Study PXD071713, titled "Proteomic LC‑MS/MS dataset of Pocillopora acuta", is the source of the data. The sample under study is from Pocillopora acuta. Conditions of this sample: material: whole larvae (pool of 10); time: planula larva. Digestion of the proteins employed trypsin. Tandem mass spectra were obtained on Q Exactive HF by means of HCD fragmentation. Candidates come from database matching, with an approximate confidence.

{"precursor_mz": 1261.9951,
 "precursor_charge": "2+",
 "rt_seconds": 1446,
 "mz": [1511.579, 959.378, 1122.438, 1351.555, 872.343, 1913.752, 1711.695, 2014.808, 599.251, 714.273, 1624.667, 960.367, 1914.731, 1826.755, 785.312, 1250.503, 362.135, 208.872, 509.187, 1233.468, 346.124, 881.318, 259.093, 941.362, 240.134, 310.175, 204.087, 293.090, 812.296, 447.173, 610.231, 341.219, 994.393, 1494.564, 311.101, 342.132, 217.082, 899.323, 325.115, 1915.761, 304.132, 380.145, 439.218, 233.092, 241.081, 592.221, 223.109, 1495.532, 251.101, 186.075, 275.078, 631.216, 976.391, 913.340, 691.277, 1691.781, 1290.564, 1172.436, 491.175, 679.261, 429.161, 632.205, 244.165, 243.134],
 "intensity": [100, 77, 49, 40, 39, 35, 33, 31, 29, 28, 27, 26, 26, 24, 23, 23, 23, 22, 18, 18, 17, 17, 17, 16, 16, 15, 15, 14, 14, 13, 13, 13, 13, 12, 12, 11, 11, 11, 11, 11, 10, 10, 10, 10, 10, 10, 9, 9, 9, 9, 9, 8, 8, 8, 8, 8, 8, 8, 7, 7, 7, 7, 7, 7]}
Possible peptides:
* YSEETSDSIC(cam)TQYSSADC(cam)EKY [99%]
Precursor error: +0.8 ppm
Intensity explained: 73%
Backbone bonds with an ion: 17 of 20
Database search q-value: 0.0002
Measured neutral mass: 2521.976 Da
Labelled peaks:
| m/z | ion |
|---|---|
| 1511.579 | y(12) |
| 959.378 | y(8) |
| 1122.438 | y(9) |
| 1351.555 | y(11) |
| 872.343 | y(7) |
| 1913.752 | y(16) |
| 1711.695 | y(14) |
| 2014.808 | y(17) |
| 599.251 | y(4) |
| 714.273 | y(5) |
| 1624.667 | y(13) |
| 785.312 | y(6) |
| 1250.503 | y(10) |
| 362.135 | b(3)-H2O |
| 509.187 | b(4) |
| 1233.468 | y(10)-NH3 |
| 346.124 | int(SEE) |
| 881.318 | b(8)-H2O |
| 259.093 | int(EE) |
| 941.362 | y(8)-H2O |
| 310.175 | y(2) |
| 812.296 | b(7) |
| 447.173 | int(SEET) |
| 610.231 | b(5) |
| 994.393 | b(9)-H2O |
| 1494.564 | y(12)-NH3 |
| 217.082 | int(SE) |
| 899.323 | b(8) |
| 380.145 | b(3) |
| 439.218 | y(3) |
| 233.092 | b(2)-H2O |
| 241.081 | int(EE-H2O) |
| 592.221 | b(5)-H2O |
| 223.109 | a(2) |
| 251.101 | b(2) |
| 1172.436 | b(10) |
| 491.175 | b(4)-H2O |
| 679.261 | b(6)-H2O |